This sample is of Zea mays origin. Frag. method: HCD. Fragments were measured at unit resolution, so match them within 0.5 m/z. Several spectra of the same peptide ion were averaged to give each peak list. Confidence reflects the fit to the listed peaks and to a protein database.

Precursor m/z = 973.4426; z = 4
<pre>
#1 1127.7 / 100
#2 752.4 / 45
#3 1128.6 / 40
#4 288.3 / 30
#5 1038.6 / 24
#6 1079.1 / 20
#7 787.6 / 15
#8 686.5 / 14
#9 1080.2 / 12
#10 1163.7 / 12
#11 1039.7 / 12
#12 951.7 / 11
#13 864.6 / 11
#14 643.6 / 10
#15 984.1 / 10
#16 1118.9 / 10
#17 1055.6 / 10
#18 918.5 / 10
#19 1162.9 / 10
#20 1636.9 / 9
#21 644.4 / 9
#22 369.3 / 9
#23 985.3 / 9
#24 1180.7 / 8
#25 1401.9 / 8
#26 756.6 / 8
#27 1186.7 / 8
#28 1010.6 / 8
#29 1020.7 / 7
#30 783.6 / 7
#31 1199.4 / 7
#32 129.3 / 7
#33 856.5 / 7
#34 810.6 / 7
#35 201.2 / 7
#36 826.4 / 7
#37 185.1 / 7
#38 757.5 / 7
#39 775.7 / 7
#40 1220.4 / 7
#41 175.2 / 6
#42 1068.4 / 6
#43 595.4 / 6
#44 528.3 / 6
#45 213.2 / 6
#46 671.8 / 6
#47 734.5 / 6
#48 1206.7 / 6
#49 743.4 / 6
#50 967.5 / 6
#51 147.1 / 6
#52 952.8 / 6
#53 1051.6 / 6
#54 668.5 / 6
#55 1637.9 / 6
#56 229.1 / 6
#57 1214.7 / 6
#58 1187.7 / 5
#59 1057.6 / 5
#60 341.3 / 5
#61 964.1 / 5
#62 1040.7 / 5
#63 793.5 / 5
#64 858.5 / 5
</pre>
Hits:
* LVRPEPTASSPDN(+0.98)NSAPPEEEEDEIMHMTPWDLR (confidence 50%)
* LVRPEPTASSPDNN(+0.98)SAPPEEEEDEIMHMTPWDLR (confidence 45%)
Same sequence; the site is what is uncertain.
Annotated peaks (first sequence): y1 (175.2), b2 (213.2), y2 (288.3), a3 (341.3), b3 (369.3), y8(2+) (528.3), b5 (595.4), y5 (686.5), y18(3+) (752.4), y6 (787.6), b7 (793.5), b8 (864.6), y7 (918.5), b9 (951.7), b9 isotope (952.8), a10 (1010.6), b10-H2O (1020.7), b10 (1038.6), b10 isotope (1039.7), y8 (1055.6), y17(2+) (1079.1), y18(2+) (1127.7), y9 (1186.7), y9 isotope (1187.7), y20(2+) (1206.7), b16 (1637.9)